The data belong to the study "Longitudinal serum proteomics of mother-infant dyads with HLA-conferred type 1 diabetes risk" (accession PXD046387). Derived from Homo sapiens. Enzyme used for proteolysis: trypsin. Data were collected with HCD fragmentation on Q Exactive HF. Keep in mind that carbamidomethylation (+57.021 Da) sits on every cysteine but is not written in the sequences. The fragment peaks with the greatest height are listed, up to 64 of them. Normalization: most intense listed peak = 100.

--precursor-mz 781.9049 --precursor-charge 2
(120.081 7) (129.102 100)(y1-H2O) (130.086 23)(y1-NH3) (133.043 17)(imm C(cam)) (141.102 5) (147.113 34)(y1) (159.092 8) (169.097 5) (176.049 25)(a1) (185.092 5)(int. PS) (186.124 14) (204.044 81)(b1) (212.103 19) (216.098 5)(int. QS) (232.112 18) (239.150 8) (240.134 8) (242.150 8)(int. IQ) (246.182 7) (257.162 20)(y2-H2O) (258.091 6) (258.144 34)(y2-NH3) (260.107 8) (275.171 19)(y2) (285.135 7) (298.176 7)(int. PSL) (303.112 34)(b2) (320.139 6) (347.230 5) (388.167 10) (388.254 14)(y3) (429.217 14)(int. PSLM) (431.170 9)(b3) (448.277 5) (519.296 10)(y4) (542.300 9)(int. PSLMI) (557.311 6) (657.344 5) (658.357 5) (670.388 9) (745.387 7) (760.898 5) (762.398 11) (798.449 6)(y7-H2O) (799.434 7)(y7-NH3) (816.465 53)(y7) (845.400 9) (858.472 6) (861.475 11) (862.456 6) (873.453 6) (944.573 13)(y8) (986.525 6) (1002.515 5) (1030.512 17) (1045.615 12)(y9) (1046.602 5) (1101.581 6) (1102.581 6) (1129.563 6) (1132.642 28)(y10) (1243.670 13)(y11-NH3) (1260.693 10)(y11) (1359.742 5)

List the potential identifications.
[+43.0058]-CVQSTKPSLMIQK
Reliability: 90%

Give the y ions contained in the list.
y1, y2, y3, y4, y7, y8, y9, y10 and y11.